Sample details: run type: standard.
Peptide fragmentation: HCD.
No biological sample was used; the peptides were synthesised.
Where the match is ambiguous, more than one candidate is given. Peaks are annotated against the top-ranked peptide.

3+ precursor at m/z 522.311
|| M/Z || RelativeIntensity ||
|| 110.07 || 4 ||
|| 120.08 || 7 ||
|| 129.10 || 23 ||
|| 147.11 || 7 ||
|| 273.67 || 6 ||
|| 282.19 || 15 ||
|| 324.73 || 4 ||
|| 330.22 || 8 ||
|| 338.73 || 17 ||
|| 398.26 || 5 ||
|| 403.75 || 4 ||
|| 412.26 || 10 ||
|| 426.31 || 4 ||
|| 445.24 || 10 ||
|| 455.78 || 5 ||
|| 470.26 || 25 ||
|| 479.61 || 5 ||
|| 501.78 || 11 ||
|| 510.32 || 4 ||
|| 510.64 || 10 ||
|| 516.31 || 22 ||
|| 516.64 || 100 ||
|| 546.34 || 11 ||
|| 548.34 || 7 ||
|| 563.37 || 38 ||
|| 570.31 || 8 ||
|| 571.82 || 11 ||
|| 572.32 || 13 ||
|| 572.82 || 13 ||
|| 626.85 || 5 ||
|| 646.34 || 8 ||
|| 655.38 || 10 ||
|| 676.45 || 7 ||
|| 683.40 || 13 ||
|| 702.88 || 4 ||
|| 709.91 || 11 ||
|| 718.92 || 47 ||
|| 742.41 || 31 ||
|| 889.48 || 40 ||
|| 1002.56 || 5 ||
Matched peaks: {"110.07": "Imm-H", "120.08": "Imm-F", "129.10": "y1-H2O", "147.11": "y1", "273.67": "b5-NH3 2+", "282.19": "b5 2+", "330.22": "b6-NH3 2+", "338.73": "b6 2+", "403.75": "b7-NH3 2+", "412.26": "b7 2+", "426.31": "b4", "445.24": "y8 2+", "455.78": "b8 2+", "470.26": "y4", "479.61": "y13 3+", "501.78": "y9 2+", "516.31": "parent-H2O 3+", "516.64": "parent-NH3 3+", "546.34": "b5-NH3", "548.34": "b10 2+", "563.37": "b5", "570.31": "y10 2+", "626.85": "y11 2+", "655.38": "y6", "676.45": "b6", "683.40": "y12 2+", "709.91": "b13 2+", "718.92": "y13 2+", "742.41": "y7", "889.48": "y8", "1002.56": "y9"}
Ranking:
1) KALLHIFSGKPPEK, probability 99%
Modifications: none
Monoisotopic mass: 1563.9137 Da
Bond coverage: 10 of 13
Residues whose order the peaks leave open: G9-K10, P11-E13